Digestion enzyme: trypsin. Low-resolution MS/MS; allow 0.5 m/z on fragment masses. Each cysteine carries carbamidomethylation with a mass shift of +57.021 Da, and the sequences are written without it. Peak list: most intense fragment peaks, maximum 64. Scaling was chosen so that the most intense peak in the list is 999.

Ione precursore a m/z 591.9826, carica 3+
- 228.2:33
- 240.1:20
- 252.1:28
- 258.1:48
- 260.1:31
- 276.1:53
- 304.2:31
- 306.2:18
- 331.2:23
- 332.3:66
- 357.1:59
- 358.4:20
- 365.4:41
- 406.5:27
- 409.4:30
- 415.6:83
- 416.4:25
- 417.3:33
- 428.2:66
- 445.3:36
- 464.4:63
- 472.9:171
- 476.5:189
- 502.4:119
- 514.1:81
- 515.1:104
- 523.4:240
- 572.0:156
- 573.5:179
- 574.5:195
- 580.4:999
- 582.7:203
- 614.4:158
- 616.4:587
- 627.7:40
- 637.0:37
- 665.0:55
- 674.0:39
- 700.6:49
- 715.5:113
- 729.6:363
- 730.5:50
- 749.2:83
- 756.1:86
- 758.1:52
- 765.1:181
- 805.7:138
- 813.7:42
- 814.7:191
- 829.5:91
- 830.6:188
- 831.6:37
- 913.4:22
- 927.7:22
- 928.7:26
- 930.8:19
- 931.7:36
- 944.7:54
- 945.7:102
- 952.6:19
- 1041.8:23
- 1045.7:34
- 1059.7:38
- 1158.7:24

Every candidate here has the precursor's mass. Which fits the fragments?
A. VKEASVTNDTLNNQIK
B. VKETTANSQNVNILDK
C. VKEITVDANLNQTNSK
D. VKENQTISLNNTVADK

A, sequence VKEASVTNDTLNNQIK. The matched b and y ions number 29 for A, 6 for B, 3 for C and 5 for D.

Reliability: 0.99
Peak identities: {"228.2": "b2", "358.4": "b7²⁺", "365.4": "y6²⁺", "415.6": "b8²⁺", "428.2": "b4", "472.9": "b9²⁺", "502.4": "y4", "523.4": "b10²⁺", "572.0": "y10-H2O²⁺", "614.4": "b6", "616.4": "y5", "637.0": "b12²⁺", "674.0": "y12²⁺", "715.5": "b7", "729.6": "y6", "730.5": "y6 isotope", "749.2": "b14-H2O²⁺", "758.1": "b14²⁺", "765.1": "y14-H2O²⁺", "805.7": "b15-H2O²⁺", "814.7": "b15²⁺", "829.5": "b8", "830.6": "y7", "831.6": "y7 isotope", "944.7": "b9", "945.7": "y8", "1045.7": "b10", "1059.7": "y9", "1158.7": "b11"}